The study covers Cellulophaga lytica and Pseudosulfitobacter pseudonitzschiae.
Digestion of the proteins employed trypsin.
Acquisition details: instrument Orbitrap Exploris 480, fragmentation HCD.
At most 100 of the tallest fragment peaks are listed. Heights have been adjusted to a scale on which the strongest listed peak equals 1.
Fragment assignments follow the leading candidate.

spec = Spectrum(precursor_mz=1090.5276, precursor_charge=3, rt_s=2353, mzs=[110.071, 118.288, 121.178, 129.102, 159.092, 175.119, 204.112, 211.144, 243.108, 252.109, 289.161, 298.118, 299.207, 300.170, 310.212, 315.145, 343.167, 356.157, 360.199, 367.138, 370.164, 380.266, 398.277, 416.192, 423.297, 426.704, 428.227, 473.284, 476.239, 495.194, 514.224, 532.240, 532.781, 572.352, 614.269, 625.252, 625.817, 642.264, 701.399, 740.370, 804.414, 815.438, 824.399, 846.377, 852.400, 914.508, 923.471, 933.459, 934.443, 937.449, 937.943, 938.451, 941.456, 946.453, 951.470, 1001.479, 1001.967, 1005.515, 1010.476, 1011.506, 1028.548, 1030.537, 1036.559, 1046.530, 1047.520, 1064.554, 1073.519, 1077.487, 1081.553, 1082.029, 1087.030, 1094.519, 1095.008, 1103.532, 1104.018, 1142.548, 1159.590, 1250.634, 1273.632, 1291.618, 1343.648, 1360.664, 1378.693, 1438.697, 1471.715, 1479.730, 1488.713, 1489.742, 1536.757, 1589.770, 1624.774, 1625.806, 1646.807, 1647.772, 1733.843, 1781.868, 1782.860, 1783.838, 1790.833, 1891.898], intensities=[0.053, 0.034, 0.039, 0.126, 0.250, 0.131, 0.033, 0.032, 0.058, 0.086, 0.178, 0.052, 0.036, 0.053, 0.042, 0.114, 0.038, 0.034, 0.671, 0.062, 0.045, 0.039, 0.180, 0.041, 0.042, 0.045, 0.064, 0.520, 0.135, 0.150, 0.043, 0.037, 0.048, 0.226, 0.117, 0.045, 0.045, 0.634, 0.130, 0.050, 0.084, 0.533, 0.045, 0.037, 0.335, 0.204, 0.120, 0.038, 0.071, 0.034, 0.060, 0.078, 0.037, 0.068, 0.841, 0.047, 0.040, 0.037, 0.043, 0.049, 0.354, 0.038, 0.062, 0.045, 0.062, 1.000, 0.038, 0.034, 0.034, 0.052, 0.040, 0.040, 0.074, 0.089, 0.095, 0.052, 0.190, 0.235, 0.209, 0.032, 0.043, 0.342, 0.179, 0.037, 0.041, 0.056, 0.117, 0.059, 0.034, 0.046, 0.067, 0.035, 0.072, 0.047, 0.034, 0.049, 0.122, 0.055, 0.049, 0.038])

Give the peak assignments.
175.119: y1 +R
289.161: y2 +N
360.199: y3 +A
473.284: y4 +I
572.352: y5 +V
701.399: y6 +E
815.438: y7 +N
914.508: y8 +V
1028.548: y9 +N
1159.590: y10 +M
1273.632: y11 +N
1360.664: y12 +S
1488.713: y13 +Q
1589.770: y14 +T
1646.807: y15 +G
1733.843: y16 +S
1790.833: y17 +G
1891.898: y18 +T
946.453: y18++
1010.476: y19++ +Q
1103.532: y20++ +W
252.109: b2 +HN
367.138: b3 +D
495.194: b4 +Q
642.264: b5 +F
370.164: b6++ +P
852.400: b7 +L
426.704: b7++
951.470: b8 +V
476.239: b8++
1064.554: b9 +I
532.781: b9++
1250.634: b10 +W
625.817: b10++
1378.693: b11 +Q
1479.730: b12 +T
740.370: b12++
1536.757: b13 +G
1781.868: b16 +SGT
1343.648: y12-NH3
937.449: y18-H2O++
937.943: y18-NH3++
1001.479: y19-H2O++
1001.967: y19-NH3++
1094.519: y20-H2O++
1095.008: y20-NH3++
933.459: b8-H2O
934.443: b8-NH3
1047.520: b9-NH3
614.269: a5
923.471: a8
1036.559: a9
211.144: int PL
300.170: int IW
310.212: int PLV
315.145: int WQ
416.192: int WQT
423.297: int PLVI
428.227: int IWQ
110.071: imm(H)
159.092: imm(W)
938.451: y18-NH3++ isotope

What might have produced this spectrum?
#1 HNDQFPLVIWQTGSGTQSNMNVNEVIANR, high

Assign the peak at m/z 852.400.
The peak at m/z 852.400 comes from b7, that is, the first 7 residues (HNDQFPL), charge 1+.

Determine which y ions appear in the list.
y1, y2, y3, y4, y5, y6, y7, y8, y9, y10, y11, y12, y13, y14, y15, y16, y17, y18, y19 and y20.